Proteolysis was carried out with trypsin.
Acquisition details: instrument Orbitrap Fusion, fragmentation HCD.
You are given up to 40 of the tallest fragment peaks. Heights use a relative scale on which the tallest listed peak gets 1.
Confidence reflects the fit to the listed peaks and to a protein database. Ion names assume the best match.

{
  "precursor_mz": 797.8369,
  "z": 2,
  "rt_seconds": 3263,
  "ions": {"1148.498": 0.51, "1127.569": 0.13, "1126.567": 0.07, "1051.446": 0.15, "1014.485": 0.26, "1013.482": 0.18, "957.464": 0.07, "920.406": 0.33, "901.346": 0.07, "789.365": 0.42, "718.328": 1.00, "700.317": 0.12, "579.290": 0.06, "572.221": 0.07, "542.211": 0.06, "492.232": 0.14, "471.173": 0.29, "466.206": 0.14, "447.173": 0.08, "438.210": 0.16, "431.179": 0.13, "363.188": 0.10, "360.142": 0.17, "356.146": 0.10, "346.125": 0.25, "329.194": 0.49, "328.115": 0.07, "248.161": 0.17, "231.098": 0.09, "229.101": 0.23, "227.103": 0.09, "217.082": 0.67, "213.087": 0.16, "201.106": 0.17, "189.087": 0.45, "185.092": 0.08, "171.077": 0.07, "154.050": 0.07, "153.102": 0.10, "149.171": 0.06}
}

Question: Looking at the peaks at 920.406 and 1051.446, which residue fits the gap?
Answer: Difference 131.040, in line with methionine (M) (residue mass 131.040).

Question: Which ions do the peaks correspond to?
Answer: 189.087 [a(2)], 201.106 [PM-CO internal], 213.087 [ET-H2O internal], 217.082 [b(2)], 227.103 [PE internal], 229.101 [PM internal], 231.098 [ET internal], 248.161 [y(2)], 328.115 [b(3)-H2O], 346.125 [b(3)], 356.146 [PEE internal], 360.142 [EET internal], 363.188 [y(3)], 431.179 [PMMA internal], 447.173 [b(4)], 471.173 [PEED internal], 492.232 [y(4)], 572.221 [PEEDT internal], 700.317 [y(6)-H2O], 718.328 [y(6)], 789.365 [y(7)], 920.406 [y(8)], 1051.446 [y(9)], 1148.498 [y(10)]

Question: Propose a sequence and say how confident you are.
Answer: SEETPMMAPEEDTK
Posterior probability: 99%

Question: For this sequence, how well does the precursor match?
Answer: m/z calculated: 797.8342. Resulting error: +3.4 ppm.

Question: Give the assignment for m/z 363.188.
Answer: mz=363.188; ion=y(3); description=the last 3 residues (DTK), charge 1+

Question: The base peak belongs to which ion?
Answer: At m/z 718.328 the ion is y(6), which denotes the last 6 residues (PEEDTK), charge 1+.